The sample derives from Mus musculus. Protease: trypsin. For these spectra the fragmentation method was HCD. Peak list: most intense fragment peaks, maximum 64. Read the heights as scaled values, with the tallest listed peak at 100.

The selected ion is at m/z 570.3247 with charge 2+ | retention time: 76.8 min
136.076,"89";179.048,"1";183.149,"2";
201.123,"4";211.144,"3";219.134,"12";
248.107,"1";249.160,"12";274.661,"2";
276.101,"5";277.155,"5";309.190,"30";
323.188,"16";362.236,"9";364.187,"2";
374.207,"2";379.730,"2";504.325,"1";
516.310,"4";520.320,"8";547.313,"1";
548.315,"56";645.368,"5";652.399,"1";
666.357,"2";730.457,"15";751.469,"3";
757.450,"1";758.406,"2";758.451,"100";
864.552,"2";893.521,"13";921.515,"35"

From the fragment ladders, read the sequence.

The 2+ precursor at m/z 570.3247 corresponds to a neutral mass of 1138.635 Da.

b ions read from the N-terminal end; the starting point is a proton (1.007):
b1 362.236: +361.229 = G with the terminal +304.21
b2 548.315: +186.079 = W
b3 645.368: +97.053 = P
b4 758.451: +113.083 = L/I
b5 921.515: +163.064 = Y
From the last b ion to the whole peptide (MH+, less water): 200.12 = a gap (could be L/I + S, or T + V, in either order)

Sequence with mass gaps: (+304.21)-GWPLY[200.12]. Leu and Ile weigh the same, so both are written L.

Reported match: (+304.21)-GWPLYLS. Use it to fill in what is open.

200.12 = LS (calculated 200.116)
Total: 1138.635 Da calculated, 1138.635 Da from the precursor.

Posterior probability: 98%
Fragment ions: 758.451 (b4), 136.076 (Imm-Y), 548.315 (b2), 921.515 (b5), 730.457 (a4), 893.521 (a5), 249.160 (int LY-CO), 219.134 (y2), 362.236 (b1), 520.320 (a2), 277.155 (int LY), 645.368 (b3), 201.123 (y2-H2O), 211.144 (int PL), 364.187 (y3-H2O), 374.207 (int PLY), 183.149 (int PL-CO)